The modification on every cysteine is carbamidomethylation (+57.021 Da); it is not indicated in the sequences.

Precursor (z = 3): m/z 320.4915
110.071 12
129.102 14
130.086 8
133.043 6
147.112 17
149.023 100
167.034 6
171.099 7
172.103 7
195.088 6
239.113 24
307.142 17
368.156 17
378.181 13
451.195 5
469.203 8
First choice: THETLACK
Estimated confidence: 0.99
Elemental formula: C39H66N12O14S | Intensity explained: 53% | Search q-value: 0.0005 | Observed mass: 958.453 Da | Residues the ladder does not order: T1-H2
Annotation: 110.071 -> immonium H, 129.102 -> y1-H2O, 130.086 -> y1-NH3, 133.043 -> immonium C(cam), 147.112 -> y1, 239.113 -> b2, 307.142 -> y2, 368.156 -> b3, 378.181 -> y3, 451.195 -> b4-H2O, 469.203 -> b4

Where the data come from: Sample organism: Rattus norvegicus. Experimental condition: method: nanoLC-MS/MS, data-dependent acquisition, label-free. The digesting enzyme was trypsin.